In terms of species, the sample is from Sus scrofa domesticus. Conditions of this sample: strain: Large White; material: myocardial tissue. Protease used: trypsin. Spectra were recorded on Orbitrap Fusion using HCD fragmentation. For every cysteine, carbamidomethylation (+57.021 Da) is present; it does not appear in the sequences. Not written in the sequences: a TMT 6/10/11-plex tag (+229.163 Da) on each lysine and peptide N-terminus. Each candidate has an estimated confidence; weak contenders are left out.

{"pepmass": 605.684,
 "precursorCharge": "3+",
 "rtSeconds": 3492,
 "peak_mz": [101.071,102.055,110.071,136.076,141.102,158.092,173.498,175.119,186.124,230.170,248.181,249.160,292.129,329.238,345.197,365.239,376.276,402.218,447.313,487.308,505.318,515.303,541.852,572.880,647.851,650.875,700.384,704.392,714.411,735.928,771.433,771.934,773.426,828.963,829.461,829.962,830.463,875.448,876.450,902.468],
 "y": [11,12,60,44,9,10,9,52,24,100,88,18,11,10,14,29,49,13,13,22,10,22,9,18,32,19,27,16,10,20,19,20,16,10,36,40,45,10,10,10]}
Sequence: DGLPLKESENVR
Match probability: 0.99
Chemical formula: C73[13C]8H137N19[15N]2O25
Calculated monoisotopic mass: 1814.0304 Da
Observed mass: 1814.030 Da
Residues whose order the peaks leave open: P4-K6, E7-E9
Peak labels: y1 +R 175.119 | y9++ 650.875 | y11++ +GL 735.928 | b1 +D 345.197 | b2 +G 402.218 | b3 +L 515.303 | b6++ +PLK 541.852 | b9++ +ESE 714.411 | b10++ +N 771.433 | y1-NH3 158.092 | a3 487.308 | imm. E 102.055 | intact tag 230.170 | b10++ isotope 771.934